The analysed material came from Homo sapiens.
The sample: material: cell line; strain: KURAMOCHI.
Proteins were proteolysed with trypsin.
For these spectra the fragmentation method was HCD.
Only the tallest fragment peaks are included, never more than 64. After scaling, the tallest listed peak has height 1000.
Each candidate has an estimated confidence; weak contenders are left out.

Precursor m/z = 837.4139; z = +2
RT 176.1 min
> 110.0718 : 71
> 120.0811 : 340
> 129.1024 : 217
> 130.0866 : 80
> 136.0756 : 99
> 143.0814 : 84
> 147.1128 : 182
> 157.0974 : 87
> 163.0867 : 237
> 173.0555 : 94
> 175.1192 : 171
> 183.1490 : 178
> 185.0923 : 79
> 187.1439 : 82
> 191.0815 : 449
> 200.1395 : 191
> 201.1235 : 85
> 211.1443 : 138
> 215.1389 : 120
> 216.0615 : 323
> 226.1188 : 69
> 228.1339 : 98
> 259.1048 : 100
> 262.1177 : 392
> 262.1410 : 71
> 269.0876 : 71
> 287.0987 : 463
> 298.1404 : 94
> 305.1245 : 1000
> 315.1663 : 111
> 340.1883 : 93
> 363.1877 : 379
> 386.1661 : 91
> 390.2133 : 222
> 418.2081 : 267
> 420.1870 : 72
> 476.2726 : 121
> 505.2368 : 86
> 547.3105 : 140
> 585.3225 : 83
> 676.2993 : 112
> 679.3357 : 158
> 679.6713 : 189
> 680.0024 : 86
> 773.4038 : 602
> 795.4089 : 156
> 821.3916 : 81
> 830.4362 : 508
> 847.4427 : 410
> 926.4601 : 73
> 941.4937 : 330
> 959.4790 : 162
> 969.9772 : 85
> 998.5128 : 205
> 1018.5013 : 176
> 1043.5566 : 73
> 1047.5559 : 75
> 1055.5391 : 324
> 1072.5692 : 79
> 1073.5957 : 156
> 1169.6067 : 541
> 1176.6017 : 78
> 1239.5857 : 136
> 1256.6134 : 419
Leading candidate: (carb)-FNISNGGPAPEAITDK - 99%
Modifications: carbamylation on the N-terminus; Share of listed intensity explained: 55%; Cleavages seen: 13 of 15; Source protein: Phosphoglucomutase-1 (PGM1, P36871); Protein positions: 131-146
Annotation:
- 305.1245: b2
- 773.4038: y7
- 191.0815: b1
- 1256.6134: y13
- 363.1877: y3
- 120.0811: imm. F
- 941.4937: y9
- 1055.5391: y11
- 418.2081: b3
- 163.0867: a1
- 390.2133: a3
- 129.1024: y1-H2O
- 998.5128: y10
- 200.1395: int NI-CO
- 147.1128: y1
- 547.3105: y5
- 1239.5857: y13-NH3
- 476.2726: y4
- 215.1389: int IT
- 676.2993: b6
- 315.1663: int NIS
- 259.1048: int SNG
- 228.1339: int NI
- 298.1404: int APE
- 505.2368: b4
- 201.1235: int IS
- 187.1439: int IT-CO
- 130.0866: y1-NH3
- 262.1410: y2
- 226.1188: int GPA